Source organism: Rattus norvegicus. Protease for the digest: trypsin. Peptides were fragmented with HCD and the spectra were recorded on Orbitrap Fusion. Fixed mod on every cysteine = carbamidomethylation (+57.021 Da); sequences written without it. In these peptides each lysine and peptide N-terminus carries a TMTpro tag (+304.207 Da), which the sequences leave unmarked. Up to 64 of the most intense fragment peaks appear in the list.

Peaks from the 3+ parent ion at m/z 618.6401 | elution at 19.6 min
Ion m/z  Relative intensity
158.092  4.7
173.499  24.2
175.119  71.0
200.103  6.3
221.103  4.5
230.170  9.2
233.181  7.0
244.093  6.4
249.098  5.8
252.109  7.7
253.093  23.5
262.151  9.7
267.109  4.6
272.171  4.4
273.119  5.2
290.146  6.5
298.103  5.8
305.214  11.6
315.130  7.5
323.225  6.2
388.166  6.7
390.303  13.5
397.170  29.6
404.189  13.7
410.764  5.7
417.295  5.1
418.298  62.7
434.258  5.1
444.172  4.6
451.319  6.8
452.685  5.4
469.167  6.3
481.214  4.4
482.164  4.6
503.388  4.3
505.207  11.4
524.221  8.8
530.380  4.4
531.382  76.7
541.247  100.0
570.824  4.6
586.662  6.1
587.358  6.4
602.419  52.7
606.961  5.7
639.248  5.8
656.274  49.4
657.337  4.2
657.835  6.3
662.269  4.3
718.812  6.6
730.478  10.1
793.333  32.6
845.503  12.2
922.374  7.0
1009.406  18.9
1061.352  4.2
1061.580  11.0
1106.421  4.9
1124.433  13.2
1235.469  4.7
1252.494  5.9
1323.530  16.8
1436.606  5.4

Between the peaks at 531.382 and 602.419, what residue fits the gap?
The step is 71.037; alanine (A) has residue mass 71.037 and matches it.

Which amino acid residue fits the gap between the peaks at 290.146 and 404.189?
They sit 114.043 apart, and that matches asparagine (N) (residue mass 114.043).

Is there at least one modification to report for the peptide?
No, nothing to report.

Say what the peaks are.
175.119	y1 +R
290.146	y2 +D
404.189	y3 +N
541.247	y4 +H
656.274	y5 +D
793.333	y6 +H
397.170	y6^2
922.374	y7 +E
1009.406	y8 +S
505.207	y8^2
1124.433	y9 +D
1252.494	y10 +Q
1323.530	y11 +A
662.269	y11^2
1436.606	y12 +L
718.812	y12^2
418.298	b1 +L
531.382	b2 +L
602.419	b3 +A
730.478	b4 +Q
845.503	b5 +D
1061.580	b7 +SE
657.337	b9^2 +HD
158.092	y1-17
273.119	y2-17
524.221	y4-17
639.248	y5-17
388.166	y6-18^2
452.685	y7-18^2
1106.421	y9-18
1235.469	y10-17
390.303	a1
503.388	a2
200.103	internal AQ
244.093	internal QD
249.098	internal EH-18
252.109	internal HN
253.093	internal HD
267.109	internal EH
315.130	internal AQD
469.167	internal DSEH
482.164	internal DHND
305.214	whole tag
657.835	b9^2 13C

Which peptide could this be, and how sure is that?
LLAQDSEHDHNDR (near certain)

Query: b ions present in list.
b1, b2, b3, b4, b5, b7 and b9.